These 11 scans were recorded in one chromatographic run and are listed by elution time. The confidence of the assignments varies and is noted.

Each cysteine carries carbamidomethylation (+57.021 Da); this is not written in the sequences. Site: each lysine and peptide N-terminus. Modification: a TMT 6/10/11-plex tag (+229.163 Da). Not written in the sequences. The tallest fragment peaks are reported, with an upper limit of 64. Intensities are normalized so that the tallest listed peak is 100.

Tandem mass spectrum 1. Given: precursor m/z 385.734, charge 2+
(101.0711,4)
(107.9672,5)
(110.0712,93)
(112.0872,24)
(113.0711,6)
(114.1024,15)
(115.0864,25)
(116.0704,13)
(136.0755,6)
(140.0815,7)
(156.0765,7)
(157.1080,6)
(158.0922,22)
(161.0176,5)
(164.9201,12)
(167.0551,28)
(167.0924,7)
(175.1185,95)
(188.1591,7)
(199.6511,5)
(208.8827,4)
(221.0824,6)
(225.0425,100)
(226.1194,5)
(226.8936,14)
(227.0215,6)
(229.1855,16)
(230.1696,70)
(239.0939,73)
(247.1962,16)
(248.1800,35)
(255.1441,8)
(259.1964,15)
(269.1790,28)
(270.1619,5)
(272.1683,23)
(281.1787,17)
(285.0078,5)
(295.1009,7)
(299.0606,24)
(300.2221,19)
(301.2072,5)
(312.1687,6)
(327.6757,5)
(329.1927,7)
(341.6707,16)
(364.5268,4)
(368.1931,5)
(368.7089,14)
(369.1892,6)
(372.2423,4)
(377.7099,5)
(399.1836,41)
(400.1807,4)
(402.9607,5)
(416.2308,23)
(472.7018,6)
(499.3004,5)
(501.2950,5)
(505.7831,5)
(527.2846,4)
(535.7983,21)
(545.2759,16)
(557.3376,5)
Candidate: none found
Neutral mass: 769.453 Da

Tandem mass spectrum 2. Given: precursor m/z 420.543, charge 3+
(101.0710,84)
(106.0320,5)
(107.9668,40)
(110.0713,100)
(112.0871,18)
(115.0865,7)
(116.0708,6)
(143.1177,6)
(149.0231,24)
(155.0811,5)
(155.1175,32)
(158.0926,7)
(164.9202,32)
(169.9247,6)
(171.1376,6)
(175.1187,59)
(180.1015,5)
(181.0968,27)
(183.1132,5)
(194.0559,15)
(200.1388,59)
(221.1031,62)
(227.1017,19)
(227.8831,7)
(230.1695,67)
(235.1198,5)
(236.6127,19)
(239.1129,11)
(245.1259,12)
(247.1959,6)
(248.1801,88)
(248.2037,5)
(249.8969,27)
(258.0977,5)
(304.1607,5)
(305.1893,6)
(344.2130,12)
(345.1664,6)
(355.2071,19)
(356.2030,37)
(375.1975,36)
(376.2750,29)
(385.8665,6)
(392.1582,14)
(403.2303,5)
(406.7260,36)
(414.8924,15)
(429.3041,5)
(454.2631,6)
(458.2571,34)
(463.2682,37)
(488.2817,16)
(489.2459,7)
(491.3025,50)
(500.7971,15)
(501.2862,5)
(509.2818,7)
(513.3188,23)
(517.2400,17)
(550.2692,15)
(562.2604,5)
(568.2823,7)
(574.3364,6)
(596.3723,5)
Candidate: none found
Neutral mass: 1258.607 Da

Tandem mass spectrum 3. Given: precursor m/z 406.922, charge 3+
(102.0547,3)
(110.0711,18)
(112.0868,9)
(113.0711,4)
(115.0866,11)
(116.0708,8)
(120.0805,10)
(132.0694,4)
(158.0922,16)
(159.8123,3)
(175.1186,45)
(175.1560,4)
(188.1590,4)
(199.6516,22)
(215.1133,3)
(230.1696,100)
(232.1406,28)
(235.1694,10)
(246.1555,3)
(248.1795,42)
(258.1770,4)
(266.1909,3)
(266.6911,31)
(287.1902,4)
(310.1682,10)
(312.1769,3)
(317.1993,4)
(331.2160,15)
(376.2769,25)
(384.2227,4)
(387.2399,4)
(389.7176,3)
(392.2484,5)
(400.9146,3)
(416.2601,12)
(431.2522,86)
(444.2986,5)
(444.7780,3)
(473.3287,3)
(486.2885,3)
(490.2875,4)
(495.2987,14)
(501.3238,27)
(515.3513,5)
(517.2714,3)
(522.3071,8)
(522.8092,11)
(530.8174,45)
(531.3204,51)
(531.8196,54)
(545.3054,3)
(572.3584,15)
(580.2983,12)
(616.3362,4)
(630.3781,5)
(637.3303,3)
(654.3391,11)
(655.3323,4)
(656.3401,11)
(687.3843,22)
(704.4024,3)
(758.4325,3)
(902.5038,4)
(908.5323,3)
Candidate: TLGADRK
How sure: good
Also possible: none
Mods: only the fixed ones; Molecular formula: C47[13C]8H97N13[15N]2O15; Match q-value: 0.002; Neutral mass: 1217.744 Da
Peaks accounted for: 376.2769 y1, 266.6911 y2++, 444.7780 y6++, 331.2160 b1, 444.2986 b2, 501.3238 b3, 572.3584 b4, 687.3843 b5, 515.3513 y2-NH3, 258.1770 y2-NH3++, 630.3781 y3-NH3, 758.4325 y5-NH3, 473.3287 a3, 400.9146 p-H2O+++, 112.0868 immonium R-NH3, 230.1696 intact tag

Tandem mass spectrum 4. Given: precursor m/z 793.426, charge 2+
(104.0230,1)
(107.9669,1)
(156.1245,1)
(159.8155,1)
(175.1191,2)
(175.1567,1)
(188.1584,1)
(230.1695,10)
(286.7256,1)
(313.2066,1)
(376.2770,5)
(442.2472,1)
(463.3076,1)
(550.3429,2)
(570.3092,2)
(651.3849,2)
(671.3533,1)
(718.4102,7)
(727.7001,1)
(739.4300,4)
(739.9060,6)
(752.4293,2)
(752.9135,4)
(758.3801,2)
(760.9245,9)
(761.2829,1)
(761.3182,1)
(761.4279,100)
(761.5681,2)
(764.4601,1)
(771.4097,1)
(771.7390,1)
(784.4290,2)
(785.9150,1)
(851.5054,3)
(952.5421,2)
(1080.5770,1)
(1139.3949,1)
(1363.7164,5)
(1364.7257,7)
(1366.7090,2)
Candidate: M(+15.99)EQTSLTSSK
How sure: good
Also possible: none
Mods: oxidation on M1; Molecular formula: C60[13C]8H118N14[15N]2O24S; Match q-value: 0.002; Neutral mass: 1584.837 Da
Peaks accounted for: 376.2770 y1, 463.3076 y2, 550.3429 y3, 651.3849 y4, 764.4601 y5, 851.5054 y6, 952.5421 y7, 442.2472 b2-CH4SO, 570.3092 b3-CH4SO, 671.3533 b4-CH4SO, 761.4279 p-CH4SO++, 784.4290 p-H2O++, 230.1695 intact tag

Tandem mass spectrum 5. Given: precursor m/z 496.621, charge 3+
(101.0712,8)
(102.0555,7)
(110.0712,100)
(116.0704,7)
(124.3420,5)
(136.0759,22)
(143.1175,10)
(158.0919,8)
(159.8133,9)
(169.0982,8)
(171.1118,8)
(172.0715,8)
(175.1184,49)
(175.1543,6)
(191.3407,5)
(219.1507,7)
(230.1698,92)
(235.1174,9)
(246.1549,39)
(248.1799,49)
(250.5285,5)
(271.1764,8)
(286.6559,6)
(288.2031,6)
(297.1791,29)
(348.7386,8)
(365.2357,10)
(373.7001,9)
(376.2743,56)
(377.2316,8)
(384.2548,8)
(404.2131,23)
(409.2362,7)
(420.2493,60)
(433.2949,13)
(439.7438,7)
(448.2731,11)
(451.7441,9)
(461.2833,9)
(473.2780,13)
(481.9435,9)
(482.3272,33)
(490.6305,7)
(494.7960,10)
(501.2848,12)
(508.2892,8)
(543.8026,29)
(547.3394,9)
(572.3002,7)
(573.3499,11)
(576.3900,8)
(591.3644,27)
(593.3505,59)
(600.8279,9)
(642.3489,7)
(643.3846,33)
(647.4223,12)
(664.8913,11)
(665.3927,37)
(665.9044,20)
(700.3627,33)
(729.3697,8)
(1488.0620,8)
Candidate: RDSTGVGLANIR
How sure: good
Also possible: none
Mods: only the fixed ones; Molecular formula: C59[13C]4H111N20[15N]O20; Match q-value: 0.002; Neutral mass: 1486.841 Da
Peaks accounted for: 175.1184 y1, 288.2031 y2, 473.2780 y4, 643.3846 y6, 373.7001 b5++, 451.7441 b7++, 508.2892 b8++, 543.8026 b9++, 600.8279 b10++, 158.0919 y1-NH3, 271.1764 y2-NH3, 729.3697 b5-NH3, 230.1698 intact tag

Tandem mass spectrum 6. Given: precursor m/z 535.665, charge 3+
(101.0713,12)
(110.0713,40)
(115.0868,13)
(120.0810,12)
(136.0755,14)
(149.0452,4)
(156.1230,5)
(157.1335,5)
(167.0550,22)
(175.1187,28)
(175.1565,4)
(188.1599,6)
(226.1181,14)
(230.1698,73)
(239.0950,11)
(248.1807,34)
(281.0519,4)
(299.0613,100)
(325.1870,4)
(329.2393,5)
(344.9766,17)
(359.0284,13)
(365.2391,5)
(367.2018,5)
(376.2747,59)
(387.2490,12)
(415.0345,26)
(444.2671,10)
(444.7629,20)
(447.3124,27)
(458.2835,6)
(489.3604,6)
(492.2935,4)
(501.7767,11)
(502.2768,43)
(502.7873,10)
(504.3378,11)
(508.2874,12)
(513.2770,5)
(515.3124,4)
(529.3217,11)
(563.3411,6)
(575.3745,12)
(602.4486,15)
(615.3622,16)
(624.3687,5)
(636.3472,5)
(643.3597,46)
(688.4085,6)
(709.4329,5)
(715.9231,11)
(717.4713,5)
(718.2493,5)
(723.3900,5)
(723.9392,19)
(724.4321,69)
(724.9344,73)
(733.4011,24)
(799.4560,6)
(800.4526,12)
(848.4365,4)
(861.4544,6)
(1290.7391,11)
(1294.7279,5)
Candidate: GEKDDLLK
How sure: fair
Also possible: none
Neutral mass: 1603.973 Da
Peaks accounted for: 376.2747 y1, 489.3604 y2, 602.4486 y3, 717.4713 y4, 387.2490 b3++, 444.7629 b4++, 502.2768 b5++, 615.3622 b7++, 230.1698 intact tag

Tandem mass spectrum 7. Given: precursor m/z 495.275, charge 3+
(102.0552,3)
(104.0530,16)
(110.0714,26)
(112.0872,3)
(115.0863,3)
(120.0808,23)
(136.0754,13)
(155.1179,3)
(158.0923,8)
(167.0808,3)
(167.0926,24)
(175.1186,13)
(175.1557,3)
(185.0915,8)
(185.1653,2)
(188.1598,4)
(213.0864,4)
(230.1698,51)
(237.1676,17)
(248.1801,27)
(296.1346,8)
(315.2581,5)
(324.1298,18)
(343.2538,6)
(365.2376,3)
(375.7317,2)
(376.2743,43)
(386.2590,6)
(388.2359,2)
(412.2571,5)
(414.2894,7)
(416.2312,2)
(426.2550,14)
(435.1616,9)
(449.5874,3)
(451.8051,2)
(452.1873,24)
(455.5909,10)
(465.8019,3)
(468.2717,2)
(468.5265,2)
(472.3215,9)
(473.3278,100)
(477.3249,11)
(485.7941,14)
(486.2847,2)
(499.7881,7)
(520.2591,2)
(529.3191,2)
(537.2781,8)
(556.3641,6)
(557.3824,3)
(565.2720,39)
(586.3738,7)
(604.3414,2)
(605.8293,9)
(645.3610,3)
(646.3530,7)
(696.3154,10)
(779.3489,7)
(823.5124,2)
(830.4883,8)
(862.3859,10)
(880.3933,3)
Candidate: unassigned
Neutral mass: 1482.803 Da

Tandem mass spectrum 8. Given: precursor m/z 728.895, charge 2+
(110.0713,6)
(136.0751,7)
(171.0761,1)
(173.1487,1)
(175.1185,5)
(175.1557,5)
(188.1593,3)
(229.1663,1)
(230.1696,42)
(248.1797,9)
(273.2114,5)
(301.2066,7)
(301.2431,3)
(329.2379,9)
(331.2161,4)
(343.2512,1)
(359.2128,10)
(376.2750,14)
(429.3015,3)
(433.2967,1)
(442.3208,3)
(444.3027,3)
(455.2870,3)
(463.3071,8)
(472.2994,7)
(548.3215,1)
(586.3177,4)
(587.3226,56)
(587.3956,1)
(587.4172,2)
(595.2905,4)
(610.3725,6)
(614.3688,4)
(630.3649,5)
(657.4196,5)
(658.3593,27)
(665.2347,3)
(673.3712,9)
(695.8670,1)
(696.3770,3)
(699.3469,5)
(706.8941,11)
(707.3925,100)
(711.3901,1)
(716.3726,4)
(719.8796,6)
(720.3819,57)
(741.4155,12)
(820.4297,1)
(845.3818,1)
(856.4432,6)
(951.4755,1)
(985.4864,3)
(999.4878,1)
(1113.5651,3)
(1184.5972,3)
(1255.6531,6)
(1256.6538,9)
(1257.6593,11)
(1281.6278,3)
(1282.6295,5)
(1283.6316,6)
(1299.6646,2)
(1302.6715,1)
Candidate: unknown
Neutral mass: 1455.775 Da

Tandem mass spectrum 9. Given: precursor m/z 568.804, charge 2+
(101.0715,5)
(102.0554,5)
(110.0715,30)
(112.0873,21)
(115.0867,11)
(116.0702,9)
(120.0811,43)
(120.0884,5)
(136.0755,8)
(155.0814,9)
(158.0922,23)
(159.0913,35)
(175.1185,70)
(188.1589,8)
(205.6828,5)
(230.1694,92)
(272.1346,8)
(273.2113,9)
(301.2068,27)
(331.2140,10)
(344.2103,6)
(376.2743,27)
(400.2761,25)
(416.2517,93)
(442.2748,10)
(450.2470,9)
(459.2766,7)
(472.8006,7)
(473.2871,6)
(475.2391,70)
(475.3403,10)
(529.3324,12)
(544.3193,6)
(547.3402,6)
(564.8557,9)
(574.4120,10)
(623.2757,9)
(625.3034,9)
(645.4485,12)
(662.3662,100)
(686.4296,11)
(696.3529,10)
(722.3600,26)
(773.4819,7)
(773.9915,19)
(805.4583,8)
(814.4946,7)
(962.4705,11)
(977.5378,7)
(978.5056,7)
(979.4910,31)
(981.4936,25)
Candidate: AVFDWNR
How sure: tentative
Also possible: none
Neutral mass: 1135.593 Da
Peaks accounted for: 175.1185 y1, 475.2391 y3, 301.2068 b1, 400.2761 b2, 547.3402 b3, 662.3662 b4, 158.0922 y1-NH3, 272.1346 y2-NH3, 529.3324 b3-H2O, 273.2113 a1, 112.0873 immonium R-NH3, 120.0811 immonium F, 159.0913 immonium W, 230.1694 intact tag

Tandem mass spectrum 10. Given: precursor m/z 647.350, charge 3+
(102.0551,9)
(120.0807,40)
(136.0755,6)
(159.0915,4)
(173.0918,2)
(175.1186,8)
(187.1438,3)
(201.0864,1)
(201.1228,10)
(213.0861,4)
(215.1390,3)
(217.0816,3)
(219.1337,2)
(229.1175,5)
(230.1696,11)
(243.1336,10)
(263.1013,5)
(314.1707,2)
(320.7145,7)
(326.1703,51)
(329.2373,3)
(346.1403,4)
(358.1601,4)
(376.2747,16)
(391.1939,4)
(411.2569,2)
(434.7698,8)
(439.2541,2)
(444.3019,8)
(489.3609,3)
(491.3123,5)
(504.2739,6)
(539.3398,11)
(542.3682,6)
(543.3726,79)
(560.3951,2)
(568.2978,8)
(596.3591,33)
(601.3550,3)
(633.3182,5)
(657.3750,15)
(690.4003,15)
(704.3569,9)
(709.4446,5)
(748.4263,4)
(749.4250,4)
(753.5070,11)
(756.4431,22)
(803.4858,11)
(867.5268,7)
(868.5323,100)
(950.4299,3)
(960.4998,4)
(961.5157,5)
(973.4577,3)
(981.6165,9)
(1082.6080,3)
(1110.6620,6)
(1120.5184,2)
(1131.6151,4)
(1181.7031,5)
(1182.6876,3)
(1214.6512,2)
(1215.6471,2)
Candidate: unassigned
Neutral mass: 1939.028 Da

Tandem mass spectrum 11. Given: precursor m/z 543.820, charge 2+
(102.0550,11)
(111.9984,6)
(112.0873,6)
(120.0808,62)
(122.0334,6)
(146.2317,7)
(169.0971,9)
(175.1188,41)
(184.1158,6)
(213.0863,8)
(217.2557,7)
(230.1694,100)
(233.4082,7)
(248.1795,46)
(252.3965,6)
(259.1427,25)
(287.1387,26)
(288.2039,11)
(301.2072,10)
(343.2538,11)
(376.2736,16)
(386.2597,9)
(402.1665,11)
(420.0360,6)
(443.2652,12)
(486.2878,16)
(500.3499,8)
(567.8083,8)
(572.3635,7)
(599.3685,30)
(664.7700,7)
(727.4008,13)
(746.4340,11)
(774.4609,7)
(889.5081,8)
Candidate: unknown
Neutral mass: 1085.625 Da

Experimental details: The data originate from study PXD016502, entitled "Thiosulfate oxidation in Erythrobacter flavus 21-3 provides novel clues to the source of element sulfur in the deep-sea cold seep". Taxonomy: Qipengyuania flava. Recorded for this sample: strain: 21-3; genome: CP032228; material: cells; genotype: wild type; medium: 2216E marine broth in artificial seawater. Proteins were subjected to digestion with trypsin. Tandem mass spectra were obtained on Q Exactive Plus by means of HCD fragmentation.